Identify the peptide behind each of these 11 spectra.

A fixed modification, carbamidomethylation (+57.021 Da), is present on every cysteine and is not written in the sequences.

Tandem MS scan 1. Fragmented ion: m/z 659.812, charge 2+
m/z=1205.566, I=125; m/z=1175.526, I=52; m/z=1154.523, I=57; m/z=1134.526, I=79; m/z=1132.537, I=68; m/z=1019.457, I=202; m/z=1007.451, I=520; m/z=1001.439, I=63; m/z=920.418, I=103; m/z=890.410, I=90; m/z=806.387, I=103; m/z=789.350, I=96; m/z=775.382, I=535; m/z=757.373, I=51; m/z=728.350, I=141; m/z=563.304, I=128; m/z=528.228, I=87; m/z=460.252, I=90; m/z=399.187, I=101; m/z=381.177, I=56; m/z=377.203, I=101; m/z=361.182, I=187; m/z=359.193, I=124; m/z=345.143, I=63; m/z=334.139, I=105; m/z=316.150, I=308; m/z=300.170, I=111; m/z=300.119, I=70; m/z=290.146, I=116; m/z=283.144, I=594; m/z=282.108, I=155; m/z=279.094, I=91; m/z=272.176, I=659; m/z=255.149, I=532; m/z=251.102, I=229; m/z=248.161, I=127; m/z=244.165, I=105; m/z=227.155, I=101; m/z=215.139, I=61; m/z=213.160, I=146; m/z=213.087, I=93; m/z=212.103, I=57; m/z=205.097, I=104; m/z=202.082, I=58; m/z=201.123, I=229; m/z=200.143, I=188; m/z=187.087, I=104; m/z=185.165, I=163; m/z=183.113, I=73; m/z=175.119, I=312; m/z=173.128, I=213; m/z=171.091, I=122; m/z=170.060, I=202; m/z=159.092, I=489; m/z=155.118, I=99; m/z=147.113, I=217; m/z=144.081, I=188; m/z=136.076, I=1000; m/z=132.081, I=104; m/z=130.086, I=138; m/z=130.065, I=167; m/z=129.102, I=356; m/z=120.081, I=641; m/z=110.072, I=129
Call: WLEDPDSVETK (confident)
Formula: C58H87N13O22
Explained intensity: 34%
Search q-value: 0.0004
Assignments: [(129.102, "y1-18"), (130.086, "y1-17"), (147.113, "y1"), (159.092, "immonium W"), (248.161, "y2"), (272.176, "a2"), (282.108, "internal PDS-18"), (300.119, "internal PDS"), (300.170, "b2"), (316.150, "internal SVE"), (359.193, "y3-18"), (377.203, "y3"), (399.187, "internal PDSV"), (528.228, "internal PDSVE"), (563.304, "y5"), (757.373, "y7-18"), (775.382, "y7"), (890.410, "y8"), (1001.439, "y9-18"), (1019.457, "y9"), (1132.537, "y10")]

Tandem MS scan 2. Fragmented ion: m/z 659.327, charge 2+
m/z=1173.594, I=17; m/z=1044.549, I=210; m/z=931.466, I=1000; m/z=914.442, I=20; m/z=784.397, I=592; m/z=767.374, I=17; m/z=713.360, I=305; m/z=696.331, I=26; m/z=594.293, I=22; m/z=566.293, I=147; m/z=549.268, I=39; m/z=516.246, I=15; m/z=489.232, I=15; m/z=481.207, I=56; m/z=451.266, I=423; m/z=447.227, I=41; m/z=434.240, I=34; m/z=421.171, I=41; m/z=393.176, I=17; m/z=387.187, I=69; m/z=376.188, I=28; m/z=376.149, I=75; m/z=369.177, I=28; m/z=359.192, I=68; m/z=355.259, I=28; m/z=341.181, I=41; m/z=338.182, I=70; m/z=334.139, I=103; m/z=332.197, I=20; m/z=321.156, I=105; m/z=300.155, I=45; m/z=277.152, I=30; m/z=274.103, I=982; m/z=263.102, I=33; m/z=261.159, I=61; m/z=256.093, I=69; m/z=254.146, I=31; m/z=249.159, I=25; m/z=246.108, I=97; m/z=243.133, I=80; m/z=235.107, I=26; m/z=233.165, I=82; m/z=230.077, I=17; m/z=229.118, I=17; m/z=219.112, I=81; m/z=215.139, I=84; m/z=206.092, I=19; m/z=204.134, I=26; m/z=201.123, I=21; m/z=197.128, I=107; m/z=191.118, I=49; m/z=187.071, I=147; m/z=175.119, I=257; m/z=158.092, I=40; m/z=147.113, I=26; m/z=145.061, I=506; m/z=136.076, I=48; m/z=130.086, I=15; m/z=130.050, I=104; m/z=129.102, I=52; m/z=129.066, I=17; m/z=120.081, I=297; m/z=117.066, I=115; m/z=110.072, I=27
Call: SGEIFAFDLYR (confident)
Formula: C62H88N14O18
Explained intensity: 90%
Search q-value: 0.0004
Assignments: [(117.066, "a2"), (120.081, "immonium F"), (136.076, "immonium Y"), (145.061, "b2"), (158.092, "y1-17"), (175.119, "y1"), (187.071, "internal GE"), (191.118, "internal FA-28"), (201.123, "internal DL-28"), (215.139, "internal EI-28"), (219.112, "internal FA"), (229.118, "internal DL"), (233.165, "internal IF-28"), (235.107, "internal FD-28"), (243.133, "internal EI"), (246.108, "a3"), (249.159, "internal LY-28"), (256.093, "b3-18"), (261.159, "internal IF"), (263.102, "internal FD"), (274.103, "b3"), (277.152, "internal LY"), (300.155, "internal GEI"), (321.156, "y2-17"), (332.197, "internal IFA"), (334.139, "internal AFD"), (338.182, "y2"), (359.192, "a4"), (369.177, "b4-18"), (376.188, "internal FDL"), (387.187, "b4"), (434.240, "y3-17"), (451.266, "y3"), (481.207, "internal FAFD"), (516.246, "b5-18"), (549.268, "y4-17"), (566.293, "y4"), (696.331, "y5-17"), (713.360, "y5"), (767.374, "y6-17"), (784.397, "y6"), (914.442, "y7-17"), (931.466, "y7"), (1044.549, "y8"), (1173.594, "y9")]

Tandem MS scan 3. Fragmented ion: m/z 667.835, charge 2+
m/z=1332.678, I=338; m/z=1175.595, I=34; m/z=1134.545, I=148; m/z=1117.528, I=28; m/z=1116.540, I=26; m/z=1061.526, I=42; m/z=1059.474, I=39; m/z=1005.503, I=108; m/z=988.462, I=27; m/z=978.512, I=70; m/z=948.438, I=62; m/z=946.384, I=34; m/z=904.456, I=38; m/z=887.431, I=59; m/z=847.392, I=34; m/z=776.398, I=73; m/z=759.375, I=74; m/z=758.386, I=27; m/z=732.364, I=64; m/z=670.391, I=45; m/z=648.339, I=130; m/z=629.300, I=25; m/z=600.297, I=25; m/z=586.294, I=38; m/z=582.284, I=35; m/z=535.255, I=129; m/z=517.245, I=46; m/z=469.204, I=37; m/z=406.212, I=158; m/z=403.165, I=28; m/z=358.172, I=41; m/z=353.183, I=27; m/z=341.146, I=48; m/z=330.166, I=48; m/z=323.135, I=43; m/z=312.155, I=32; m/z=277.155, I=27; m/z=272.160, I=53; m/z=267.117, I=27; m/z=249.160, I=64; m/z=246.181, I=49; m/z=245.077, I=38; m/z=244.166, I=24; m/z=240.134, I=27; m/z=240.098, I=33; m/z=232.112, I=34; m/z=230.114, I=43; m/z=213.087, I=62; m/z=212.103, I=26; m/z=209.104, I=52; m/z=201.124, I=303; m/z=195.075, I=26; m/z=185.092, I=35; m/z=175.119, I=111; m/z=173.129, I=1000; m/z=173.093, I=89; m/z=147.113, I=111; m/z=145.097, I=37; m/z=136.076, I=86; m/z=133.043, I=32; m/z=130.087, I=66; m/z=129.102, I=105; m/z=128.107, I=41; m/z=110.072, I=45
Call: TVETQQLECVK (confident)
Formula: C55H95N15O21S
Explained intensity: 60%
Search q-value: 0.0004
Assignments: [(129.102, "y1-18"), (130.087, "y1-17"), (133.043, "immonium C(cam)"), (147.113, "y1"), (173.129, "a2"), (201.124, "b2"), (212.103, "internal TQ-18"), (230.114, "internal TQ"), (246.181, "y2"), (312.155, "b3-18"), (330.166, "b3"), (358.172, "internal TQQ"), (403.165, "internal LEC"), (406.212, "y3"), (517.245, "y4-18"), (535.255, "y4"), (648.339, "y5"), (758.386, "y6-18"), (759.375, "y6-17"), (776.398, "y6"), (887.431, "y7-17"), (904.456, "y7"), (1005.503, "y8"), (1116.540, "y9-18"), (1117.528, "y9-17"), (1134.545, "y9")]

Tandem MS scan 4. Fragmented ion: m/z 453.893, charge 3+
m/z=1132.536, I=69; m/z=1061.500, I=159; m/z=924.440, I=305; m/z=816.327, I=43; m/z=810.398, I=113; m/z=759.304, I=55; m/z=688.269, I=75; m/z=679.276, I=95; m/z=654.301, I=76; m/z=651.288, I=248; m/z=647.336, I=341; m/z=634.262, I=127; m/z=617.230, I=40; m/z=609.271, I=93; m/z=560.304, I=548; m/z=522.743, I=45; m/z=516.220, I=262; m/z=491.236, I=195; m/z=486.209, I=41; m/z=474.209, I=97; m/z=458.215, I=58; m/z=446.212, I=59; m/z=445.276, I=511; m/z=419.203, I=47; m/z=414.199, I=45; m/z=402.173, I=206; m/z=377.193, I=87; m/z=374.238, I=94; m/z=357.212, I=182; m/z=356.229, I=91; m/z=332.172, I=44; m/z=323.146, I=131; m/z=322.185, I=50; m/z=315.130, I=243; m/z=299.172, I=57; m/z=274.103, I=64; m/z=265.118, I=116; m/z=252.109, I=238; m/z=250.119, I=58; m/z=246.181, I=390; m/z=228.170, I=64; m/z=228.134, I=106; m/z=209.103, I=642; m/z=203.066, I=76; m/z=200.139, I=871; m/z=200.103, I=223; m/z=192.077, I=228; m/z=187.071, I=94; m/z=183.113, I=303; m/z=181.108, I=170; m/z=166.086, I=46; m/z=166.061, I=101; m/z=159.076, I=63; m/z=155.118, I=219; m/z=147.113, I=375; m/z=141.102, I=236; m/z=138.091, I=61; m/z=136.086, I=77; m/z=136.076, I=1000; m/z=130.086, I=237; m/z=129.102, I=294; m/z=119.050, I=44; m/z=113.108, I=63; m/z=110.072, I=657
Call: NLAHNYSDAQVK (confident)
Formula: C58H90N18O20
Explained intensity: 72%
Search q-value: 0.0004
Assignments: [(110.072, "immonium H"), (129.102, "y1-18"), (130.086, "y1-17"), (136.076, "immonium Y"), (147.113, "y1"), (159.076, "internal DA-28"), (181.108, "internal AH-28"), (187.071, "internal DA"), (200.103, "internal AQ"), (200.139, "a2"), (203.066, "internal SD"), (209.103, "internal AH"), (228.134, "b2"), (228.170, "y2-18"), (246.181, "y2"), (252.109, "internal HN"), (274.103, "internal SDA"), (299.172, "b3"), (315.130, "internal DAQ"), (322.185, "internal LAH"), (323.146, "internal AHN"), (356.229, "y3-18"), (357.212, "y3-17"), (374.238, "y3"), (414.199, "internal DAQV"), (419.203, "b4-17"), (445.276, "y4"), (486.209, "internal AHNY"), (522.743, "y9-17^2"), (560.304, "y5"), (647.336, "y6"), (810.398, "y7"), (924.440, "y8"), (1061.500, "y9"), (1132.536, "y10")]

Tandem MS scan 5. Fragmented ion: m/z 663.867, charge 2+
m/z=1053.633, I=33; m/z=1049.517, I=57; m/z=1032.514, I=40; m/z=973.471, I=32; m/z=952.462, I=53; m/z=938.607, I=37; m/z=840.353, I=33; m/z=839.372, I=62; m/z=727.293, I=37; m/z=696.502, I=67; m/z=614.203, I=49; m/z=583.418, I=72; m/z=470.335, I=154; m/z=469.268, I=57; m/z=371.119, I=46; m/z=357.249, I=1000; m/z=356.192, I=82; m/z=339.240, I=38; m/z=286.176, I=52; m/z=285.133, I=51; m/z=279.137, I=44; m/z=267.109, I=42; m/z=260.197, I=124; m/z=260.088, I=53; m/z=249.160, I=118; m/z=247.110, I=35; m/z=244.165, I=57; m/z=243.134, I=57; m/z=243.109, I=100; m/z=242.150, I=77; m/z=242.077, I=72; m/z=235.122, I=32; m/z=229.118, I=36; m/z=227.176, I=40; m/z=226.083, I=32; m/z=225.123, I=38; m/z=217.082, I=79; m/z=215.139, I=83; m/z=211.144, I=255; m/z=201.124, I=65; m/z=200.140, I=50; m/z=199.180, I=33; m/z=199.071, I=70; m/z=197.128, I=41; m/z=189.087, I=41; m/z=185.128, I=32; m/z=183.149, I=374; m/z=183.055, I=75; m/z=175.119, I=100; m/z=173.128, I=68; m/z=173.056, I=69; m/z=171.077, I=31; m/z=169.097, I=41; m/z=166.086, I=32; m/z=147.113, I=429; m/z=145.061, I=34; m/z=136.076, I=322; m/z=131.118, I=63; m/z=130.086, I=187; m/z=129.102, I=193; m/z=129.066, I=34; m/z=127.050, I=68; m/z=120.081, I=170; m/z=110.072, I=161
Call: GDSENQILIPIK (confident)
Formula: C58H99N15O20
Explained intensity: 62%
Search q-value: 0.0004
Assignments: [(129.102, "y1-18"), (130.086, "y1-17"), (145.061, "a2"), (147.113, "y1"), (173.056, "b2"), (183.149, "internal IP-28"), (189.087, "internal SE-28"), (199.071, "internal SE-18"), (199.180, "internal IL-28"), (211.144, "internal IP"), (217.082, "internal SE"), (227.176, "internal IL"), (242.077, "b3-18"), (242.150, "internal QI"), (243.109, "internal NQ"), (260.088, "b3"), (260.197, "y2"), (339.240, "y3-18"), (356.192, "internal NQI"), (357.249, "y3"), (371.119, "b4-18"), (470.335, "y4"), (583.418, "y5"), (614.203, "b6-17"), (696.502, "y6"), (727.293, "b7-17"), (938.607, "y8"), (1049.517, "b10-18")]

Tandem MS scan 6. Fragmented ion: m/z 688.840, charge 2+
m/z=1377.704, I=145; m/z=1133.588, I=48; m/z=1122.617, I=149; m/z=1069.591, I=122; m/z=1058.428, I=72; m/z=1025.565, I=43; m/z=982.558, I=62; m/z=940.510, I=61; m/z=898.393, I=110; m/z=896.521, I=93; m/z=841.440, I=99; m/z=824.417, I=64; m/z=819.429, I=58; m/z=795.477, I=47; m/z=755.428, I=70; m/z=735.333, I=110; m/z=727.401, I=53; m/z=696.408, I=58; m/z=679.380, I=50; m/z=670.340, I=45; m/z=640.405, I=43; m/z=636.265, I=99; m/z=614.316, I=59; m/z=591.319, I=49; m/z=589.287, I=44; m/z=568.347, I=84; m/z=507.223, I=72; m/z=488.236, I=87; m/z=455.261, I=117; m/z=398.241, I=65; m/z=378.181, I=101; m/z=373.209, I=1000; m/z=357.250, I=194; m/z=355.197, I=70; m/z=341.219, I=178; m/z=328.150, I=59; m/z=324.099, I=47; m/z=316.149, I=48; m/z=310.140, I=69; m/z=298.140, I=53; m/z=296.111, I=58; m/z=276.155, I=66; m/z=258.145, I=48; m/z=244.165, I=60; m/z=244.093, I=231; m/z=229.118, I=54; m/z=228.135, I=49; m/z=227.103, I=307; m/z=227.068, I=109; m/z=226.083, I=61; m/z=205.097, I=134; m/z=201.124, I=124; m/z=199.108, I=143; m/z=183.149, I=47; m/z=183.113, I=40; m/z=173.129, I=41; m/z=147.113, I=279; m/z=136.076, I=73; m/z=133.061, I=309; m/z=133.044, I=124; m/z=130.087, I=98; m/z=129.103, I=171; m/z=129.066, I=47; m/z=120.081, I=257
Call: DQSGGLDLSM(ox)PLK (fairly confident)
Formula: C57H97N15O22S
Explained intensity: 23%
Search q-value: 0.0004
Assignments: [(129.103, "y1-18"), (130.087, "y1-17"), (147.113, "y1"), (226.083, "b2-18"), (227.068, "b2-17"), (244.093, "b2"), (357.250, "y3"), (591.319, "y5"), (640.405, "y6-64"), (755.428, "y7-64"), (819.429, "y7"), (982.558, "y10-64"), (1069.591, "y11-64"), (1133.588, "y11")]

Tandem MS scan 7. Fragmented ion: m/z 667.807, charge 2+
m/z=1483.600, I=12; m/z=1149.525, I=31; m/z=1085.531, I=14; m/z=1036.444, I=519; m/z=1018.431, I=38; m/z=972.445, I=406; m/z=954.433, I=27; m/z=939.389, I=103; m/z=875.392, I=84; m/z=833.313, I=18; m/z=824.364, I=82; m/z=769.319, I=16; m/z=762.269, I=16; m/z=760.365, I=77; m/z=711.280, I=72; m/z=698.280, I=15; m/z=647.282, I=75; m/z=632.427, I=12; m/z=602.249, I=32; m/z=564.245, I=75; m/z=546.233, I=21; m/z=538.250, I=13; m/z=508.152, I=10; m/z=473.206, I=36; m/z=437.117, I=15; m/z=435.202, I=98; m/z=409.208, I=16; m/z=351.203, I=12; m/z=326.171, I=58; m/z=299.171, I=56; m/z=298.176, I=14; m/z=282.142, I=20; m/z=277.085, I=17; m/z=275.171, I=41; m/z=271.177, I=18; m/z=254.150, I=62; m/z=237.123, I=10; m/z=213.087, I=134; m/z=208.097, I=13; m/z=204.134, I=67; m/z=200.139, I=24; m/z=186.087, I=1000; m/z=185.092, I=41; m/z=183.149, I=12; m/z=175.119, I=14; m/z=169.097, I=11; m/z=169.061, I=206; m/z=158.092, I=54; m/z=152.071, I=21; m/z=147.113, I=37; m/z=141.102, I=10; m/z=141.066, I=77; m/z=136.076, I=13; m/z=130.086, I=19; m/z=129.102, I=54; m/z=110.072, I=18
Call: ANLPDIM(ox)ECAGK (confident)
Formula: C54H91N15O20S2
Explained intensity: 89%
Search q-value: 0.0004
Assignments: [(129.102, "y1-18"), (130.086, "y1-17"), (147.113, "y1"), (158.092, "a2"), (169.061, "b2-17"), (185.092, "internal PD-28"), (186.087, "b2"), (204.134, "y2"), (213.087, "internal PD"), (271.177, "a3"), (275.171, "y3"), (277.085, "internal M(ox)E"), (282.142, "b3-17"), (299.171, "b3"), (326.171, "internal LPD"), (435.202, "y4"), (437.117, "internal M(ox)EC"), (473.206, "internal PDIM(ox)"), (508.152, "internal M(ox)ECA"), (546.233, "y5-18"), (564.245, "y5"), (602.249, "internal PDIM(ox)E"), (647.282, "y6-64"), (711.280, "y6"), (760.365, "y7-64"), (824.364, "y7"), (875.392, "y8-64"), (939.389, "y8"), (972.445, "y9-64"), (1018.431, "y9-18"), (1036.444, "y9"), (1085.531, "y10-64"), (1149.525, "y10")]

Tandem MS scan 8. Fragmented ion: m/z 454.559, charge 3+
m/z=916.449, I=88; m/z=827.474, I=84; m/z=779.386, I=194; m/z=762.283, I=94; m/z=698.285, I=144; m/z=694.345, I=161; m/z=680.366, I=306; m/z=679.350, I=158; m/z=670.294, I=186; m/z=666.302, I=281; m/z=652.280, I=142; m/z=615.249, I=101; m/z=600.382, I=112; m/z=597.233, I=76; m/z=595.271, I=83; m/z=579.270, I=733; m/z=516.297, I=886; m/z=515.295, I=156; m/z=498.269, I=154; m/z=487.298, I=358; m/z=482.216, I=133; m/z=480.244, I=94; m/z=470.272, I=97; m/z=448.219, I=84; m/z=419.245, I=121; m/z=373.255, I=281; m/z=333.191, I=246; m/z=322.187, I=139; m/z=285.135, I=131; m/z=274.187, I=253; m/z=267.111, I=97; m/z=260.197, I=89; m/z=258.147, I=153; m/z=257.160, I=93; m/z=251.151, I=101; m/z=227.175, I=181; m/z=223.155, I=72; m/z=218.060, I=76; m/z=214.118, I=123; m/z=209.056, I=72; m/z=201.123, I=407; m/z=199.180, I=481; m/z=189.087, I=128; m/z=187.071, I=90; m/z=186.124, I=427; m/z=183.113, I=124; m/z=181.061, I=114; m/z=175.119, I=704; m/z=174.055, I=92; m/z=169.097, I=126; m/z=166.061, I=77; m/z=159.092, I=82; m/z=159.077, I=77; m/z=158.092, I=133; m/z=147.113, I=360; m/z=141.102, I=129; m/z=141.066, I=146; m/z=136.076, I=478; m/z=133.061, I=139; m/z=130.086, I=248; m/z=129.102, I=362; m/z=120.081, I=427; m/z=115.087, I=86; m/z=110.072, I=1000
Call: ADFHGSM(ox)LNVVR (confident)
Formula: C58H92N18O18S
Explained intensity: 30%
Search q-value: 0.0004
Assignments: [(110.072, "immonium H"), (120.081, "immonium F"), (158.092, "y1-17"), (159.077, "a2"), (175.119, "y1"), (187.071, "b2"), (257.160, "y2-17"), (274.187, "y2"), (373.255, "y3"), (470.272, "y4-17"), (487.298, "y4"), (600.382, "y5"), (615.249, "b6"), (698.285, "b7-64"), (762.283, "b7"), (827.474, "y8-64")]

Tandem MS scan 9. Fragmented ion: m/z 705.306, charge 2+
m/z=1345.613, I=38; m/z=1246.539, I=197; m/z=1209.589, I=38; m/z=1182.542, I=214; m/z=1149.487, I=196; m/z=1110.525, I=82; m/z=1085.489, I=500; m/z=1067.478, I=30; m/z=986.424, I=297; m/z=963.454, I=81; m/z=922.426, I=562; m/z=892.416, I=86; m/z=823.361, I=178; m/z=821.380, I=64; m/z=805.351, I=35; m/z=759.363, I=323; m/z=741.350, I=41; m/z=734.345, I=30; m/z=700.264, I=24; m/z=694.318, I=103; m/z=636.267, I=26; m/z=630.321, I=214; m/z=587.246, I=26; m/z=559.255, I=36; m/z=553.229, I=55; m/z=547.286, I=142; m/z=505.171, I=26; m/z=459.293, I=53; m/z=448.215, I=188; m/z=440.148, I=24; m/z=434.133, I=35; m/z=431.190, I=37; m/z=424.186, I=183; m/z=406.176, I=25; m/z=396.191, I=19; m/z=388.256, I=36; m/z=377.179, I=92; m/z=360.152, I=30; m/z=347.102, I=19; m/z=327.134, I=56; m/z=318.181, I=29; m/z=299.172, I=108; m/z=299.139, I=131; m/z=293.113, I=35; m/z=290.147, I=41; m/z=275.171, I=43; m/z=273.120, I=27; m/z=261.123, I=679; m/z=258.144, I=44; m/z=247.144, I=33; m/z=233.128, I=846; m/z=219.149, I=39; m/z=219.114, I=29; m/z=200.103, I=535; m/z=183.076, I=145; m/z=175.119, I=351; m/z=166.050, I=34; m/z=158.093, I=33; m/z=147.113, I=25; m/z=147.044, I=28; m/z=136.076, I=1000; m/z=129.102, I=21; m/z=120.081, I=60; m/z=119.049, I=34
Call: YPYYEM(ox)VASDR (confident)
Formula: C63H88N14O21S
Explained intensity: 79%
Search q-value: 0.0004
Assignments: [(136.076, "immonium Y"), (158.093, "y1-17"), (175.119, "y1"), (233.128, "a2"), (258.144, "internal VAS"), (261.123, "b2"), (273.120, "y2-17"), (290.147, "y2"), (293.113, "internal YE"), (299.139, "internal YY-28"), (327.134, "internal YY"), (360.152, "y3-17"), (377.179, "y3"), (396.191, "a3"), (406.176, "b3-18"), (424.186, "b3"), (431.190, "y4-17"), (440.148, "internal YEM(ox)"), (448.215, "y4"), (547.286, "y5"), (553.229, "internal PYYE"), (559.255, "a4"), (587.246, "b4"), (630.321, "y6-64"), (694.318, "y6"), (700.264, "internal PYYEM(ox)"), (759.363, "y7-64"), (805.351, "y7-18"), (823.361, "y7"), (922.426, "y8-64"), (986.424, "y8"), (1085.489, "y9-64"), (1149.487, "y9"), (1182.542, "y10-64"), (1246.539, "y10")]

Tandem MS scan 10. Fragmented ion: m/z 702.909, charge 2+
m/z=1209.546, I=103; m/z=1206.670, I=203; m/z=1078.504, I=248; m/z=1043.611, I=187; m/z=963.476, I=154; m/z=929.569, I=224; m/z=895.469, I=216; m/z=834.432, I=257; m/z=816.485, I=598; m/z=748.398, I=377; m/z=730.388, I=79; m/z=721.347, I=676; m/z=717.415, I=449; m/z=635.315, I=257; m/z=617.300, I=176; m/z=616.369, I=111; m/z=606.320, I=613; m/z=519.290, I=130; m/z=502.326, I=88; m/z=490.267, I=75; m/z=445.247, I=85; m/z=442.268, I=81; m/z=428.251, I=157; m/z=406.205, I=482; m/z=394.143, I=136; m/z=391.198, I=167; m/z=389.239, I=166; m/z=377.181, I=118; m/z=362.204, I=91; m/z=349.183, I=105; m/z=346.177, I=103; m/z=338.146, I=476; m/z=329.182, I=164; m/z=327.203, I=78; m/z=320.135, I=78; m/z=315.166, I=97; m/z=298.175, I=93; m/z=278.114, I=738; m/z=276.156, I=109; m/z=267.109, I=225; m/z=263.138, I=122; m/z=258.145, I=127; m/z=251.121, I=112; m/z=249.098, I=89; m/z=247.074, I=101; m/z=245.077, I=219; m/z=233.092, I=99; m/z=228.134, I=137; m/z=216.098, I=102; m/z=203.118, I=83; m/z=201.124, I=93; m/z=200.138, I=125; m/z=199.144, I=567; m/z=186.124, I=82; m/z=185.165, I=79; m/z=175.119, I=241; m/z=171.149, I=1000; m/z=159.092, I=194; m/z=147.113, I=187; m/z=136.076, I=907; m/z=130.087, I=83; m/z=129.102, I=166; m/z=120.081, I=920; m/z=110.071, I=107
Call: VVYNIVTNLLEK (confident)
Formula: C65H109N15O19
Explained intensity: 42%
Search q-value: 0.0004
Assignments: [(129.102, "y1-18"), (130.087, "y1-17"), (136.076, "immonium Y"), (147.113, "y1"), (171.149, "a2"), (199.144, "b2"), (258.145, "y2-18"), (276.156, "y2"), (315.166, "internal VTN"), (327.203, "internal NIV"), (329.182, "internal TNL"), (362.204, "b3"), (377.181, "internal VYN"), (389.239, "y3"), (391.198, "internal YNI"), (428.251, "internal NIVT"), (442.268, "internal TNLL"), (490.267, "internal VYNI"), (502.326, "y4"), (616.369, "y5"), (717.415, "y6"), (816.485, "y7"), (929.569, "y8"), (1043.611, "y9"), (1206.670, "y10")]

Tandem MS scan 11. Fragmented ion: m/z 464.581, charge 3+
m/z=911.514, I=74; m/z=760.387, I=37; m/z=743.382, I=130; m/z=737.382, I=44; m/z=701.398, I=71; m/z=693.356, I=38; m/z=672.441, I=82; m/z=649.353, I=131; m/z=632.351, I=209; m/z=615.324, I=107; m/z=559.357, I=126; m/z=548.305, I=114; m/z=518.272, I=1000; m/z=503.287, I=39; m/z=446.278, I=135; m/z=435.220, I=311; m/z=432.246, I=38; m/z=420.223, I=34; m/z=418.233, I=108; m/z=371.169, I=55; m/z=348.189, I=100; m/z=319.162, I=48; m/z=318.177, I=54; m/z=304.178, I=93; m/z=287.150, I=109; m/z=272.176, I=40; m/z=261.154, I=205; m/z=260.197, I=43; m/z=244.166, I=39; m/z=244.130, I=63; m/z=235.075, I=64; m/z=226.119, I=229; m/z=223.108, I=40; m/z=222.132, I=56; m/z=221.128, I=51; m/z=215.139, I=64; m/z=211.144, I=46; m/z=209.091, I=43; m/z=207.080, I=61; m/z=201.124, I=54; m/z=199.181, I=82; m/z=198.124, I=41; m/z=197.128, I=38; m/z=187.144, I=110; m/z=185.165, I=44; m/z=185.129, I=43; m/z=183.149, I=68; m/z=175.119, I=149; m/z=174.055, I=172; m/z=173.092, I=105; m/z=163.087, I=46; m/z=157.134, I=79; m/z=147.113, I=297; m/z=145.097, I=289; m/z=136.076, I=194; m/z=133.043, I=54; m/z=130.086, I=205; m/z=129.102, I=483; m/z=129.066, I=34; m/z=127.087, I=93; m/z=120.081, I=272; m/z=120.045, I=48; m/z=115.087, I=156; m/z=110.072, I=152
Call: FRVDPQTLSSNK (confident)
Formula: C60H98N18O20
Explained intensity: 55%
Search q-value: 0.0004
Assignments: [(120.081, "immonium F"), (129.102, "y1-18"), (130.086, "y1-17"), (147.113, "y1"), (187.144, "internal TL-28"), (197.128, "internal TL-18"), (198.124, "internal PQ-28"), (201.124, "internal LS"), (215.139, "internal TL"), (226.119, "internal PQ"), (244.130, "y2-17"), (261.154, "y2"), (287.150, "b2-17"), (304.178, "b2"), (348.189, "y3"), (435.220, "y4"), (518.272, "b4"), (548.305, "y5"), (615.324, "b5"), (649.353, "y6"), (743.382, "b6"), (760.387, "y7-17")]

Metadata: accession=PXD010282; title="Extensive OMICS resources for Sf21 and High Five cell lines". Organisms in this study: Spodoptera frugiperda and Trichoplusia ni. The digesting enzyme was trypsin. Processing: isotope clusters collapsed and converted to charge 1; other peaks left as measured.